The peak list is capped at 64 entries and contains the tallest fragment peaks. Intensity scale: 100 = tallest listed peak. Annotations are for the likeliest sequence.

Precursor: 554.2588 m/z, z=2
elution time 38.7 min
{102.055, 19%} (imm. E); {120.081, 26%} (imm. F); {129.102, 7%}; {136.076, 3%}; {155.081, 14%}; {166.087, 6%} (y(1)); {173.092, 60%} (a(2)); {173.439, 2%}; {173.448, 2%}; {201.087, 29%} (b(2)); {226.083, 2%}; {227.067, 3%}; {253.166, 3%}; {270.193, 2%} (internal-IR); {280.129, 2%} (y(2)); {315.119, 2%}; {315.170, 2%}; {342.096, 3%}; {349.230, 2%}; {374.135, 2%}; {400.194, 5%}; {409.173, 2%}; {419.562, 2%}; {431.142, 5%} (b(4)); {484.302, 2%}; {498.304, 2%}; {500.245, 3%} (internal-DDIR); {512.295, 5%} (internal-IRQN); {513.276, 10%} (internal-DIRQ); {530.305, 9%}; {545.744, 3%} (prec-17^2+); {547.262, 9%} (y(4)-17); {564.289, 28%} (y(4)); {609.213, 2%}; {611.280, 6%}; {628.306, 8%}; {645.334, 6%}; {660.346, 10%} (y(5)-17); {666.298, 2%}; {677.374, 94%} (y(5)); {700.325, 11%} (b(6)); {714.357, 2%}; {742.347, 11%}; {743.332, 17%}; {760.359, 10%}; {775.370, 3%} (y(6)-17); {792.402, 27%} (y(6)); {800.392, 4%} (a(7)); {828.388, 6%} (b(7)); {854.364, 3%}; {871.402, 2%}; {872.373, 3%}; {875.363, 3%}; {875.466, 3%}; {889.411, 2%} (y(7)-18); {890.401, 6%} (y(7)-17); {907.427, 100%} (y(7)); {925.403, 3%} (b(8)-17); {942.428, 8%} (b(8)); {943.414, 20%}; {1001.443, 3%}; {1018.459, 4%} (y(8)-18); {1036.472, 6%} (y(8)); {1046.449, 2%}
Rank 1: AEDDIRQNF (0.99)
Modifications: none; Molecular formula: C46H70N14O18; Calculated mass: 1106.4993 Da; Share of listed intensity explained: 74%; Observed mass: 1106.503 Da; Order taken from the database: none

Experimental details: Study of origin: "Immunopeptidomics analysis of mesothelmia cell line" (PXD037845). The material is from Homo sapiens. HLA class I immunopeptidome of a patient-derived epithelioid mesothelioma cell line, explored to find candidate tumor antigens (cancer testis antigens, endogenous retrovirus-derived and modified peptides) for vaccines. HLA-I peptides were immunoprecipitated from one cell line and fractionated into 10 pooled RP-HPLC fractions, each analysed by LC-MS/MS. There was no protease digestion in this experiment. MS instrument: Orbitrap Fusion.